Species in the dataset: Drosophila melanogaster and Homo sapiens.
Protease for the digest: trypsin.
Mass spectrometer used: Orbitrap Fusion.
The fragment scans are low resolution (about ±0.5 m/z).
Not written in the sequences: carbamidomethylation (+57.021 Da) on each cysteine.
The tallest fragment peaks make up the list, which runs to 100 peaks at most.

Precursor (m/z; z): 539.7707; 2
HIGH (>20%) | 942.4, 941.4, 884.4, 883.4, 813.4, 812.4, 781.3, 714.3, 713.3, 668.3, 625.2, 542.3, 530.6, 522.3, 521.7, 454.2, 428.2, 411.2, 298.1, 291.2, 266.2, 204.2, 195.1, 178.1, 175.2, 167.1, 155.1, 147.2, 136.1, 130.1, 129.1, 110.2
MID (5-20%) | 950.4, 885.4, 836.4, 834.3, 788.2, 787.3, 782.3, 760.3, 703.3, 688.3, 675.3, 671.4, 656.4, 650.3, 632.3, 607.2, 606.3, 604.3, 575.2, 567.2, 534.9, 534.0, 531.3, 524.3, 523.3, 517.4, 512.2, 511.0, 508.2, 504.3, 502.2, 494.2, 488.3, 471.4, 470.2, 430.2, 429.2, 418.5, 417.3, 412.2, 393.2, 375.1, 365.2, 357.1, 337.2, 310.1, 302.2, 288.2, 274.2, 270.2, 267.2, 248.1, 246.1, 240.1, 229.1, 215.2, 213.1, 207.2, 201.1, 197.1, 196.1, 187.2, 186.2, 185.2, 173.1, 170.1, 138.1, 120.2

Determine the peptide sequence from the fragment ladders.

At charge 2+, a precursor m/z of 539.7707 gives a neutral mass of 1077.527 Da.

Beginning at water plus a proton (19.018), read the y ions from the C-terminus:
y1 147.2: +128.2 = K/Q
y2 204.2: +57.0 = G
y3 291.2: +87.0 = S
y4 454.2: +163.0 = Y
y5 567.2: +113.0 = L/I
y6 668.3: +101.1 = T
y7 781.3: +113.0 = L/I
y8 941.4: +160.1 = C(+57.02)
Step from the last y ion to MH+: 137.1 = H

Here is the b series, read from the N-terminus and starting from a proton (1.007):
b2 298.1: +297.1 = a gap, perhaps C(+57.02) + H
b3 411.2: +113.1 = L/I
b4 512.2: +101.0 = T
b5 625.2: +113.0 = L/I

Sequence matched: HCLTLYSGK (theoretical mass 1077.528 Da). The ladders do not distinguish L from I or K from Q.

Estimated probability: 99%
Fragment annotation:
y1-H2O 129.1
immonium Y 136.1
y1 147.2
y2-H2O 186.2
y2 204.2
a2 270.2
y3 291.2
b2 298.1
b3-H2O 393.2
b3 411.2
b3 isotope 412.2
y4 454.2
b4-H2O 494.2
b4 512.2
y5 567.2
b5 625.2
y6 668.3
y7 781.3
y7 isotope 782.3
y8 941.4
y8 isotope 942.4